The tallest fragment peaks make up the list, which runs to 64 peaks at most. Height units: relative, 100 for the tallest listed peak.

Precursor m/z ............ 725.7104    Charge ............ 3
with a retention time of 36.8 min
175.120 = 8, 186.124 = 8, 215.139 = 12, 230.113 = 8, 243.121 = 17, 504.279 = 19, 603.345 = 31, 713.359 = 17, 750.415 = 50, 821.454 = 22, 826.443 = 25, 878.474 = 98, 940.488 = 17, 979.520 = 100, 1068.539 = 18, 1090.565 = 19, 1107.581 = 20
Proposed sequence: GGENVK[Carbamidomethyl]AINQQTGAFVEISR
P(correct): 40%
Could also be: [Carbamidomethyl]-GGENVKAINQQTGAFVEISR (prob. 20%); GGE[Carbamidomethyl]NVKAINQQTGAFVEISR (prob. 10%)
Positional isomers that this scan does not fully resolve.
Precursor neutral mass: 2174.109 Da
Interpreted peaks (top candidate):
| m/z | ion |
|---|---|
| 175.120 | y1+ |
| 230.113 | QT internal |
| 504.279 | y4+ |
| 603.345 | y5+ |
| 713.359 | b7+ |
| 750.415 | y6+ |
| 821.454 | y7+ |
| 826.443 | b8+ |
| 878.474 | y8+ |
| 940.488 | b9+ |
| 979.520 | y9+ |
| 1068.539 | b10+ |
| 1090.565 | y10-NH3+ |
| 1107.581 | y10+ |

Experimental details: The biological source of the sample is Rattus rattus. The protease used was trypsin. The peptides were measured on LTQ Orbitrap Elite.